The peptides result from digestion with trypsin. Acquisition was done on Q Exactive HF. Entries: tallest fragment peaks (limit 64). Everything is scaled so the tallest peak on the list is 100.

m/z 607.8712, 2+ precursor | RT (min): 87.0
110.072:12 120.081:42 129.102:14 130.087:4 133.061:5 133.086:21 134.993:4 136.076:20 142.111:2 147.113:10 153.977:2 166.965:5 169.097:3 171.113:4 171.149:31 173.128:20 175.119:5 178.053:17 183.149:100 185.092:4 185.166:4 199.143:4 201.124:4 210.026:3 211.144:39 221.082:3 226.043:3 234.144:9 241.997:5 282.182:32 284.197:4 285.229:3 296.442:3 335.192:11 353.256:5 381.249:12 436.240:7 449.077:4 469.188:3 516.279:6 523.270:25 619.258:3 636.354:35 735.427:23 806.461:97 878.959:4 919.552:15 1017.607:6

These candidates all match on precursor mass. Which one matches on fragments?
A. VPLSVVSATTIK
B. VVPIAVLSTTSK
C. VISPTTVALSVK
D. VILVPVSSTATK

VVPIAVLSTTSK (B). b and y ions matched in the spectrum: 1 for A, 10 for B, 1 for C and 1 for D.

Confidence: high
Labelled peaks:
y1 +K	147.113
y2 +S	234.144
y3 +T	335.192
y4 +T	436.240
y5 +S	523.270
y6 +L	636.354
y7 +V	735.427
y8 +A	806.461
y9 +I	919.552
b2 +VV	199.143
y1-H2O	129.102
y1-NH3	130.087
a2	171.149
internal PIA	282.182
internal IAV	284.197
internal VPIA	381.249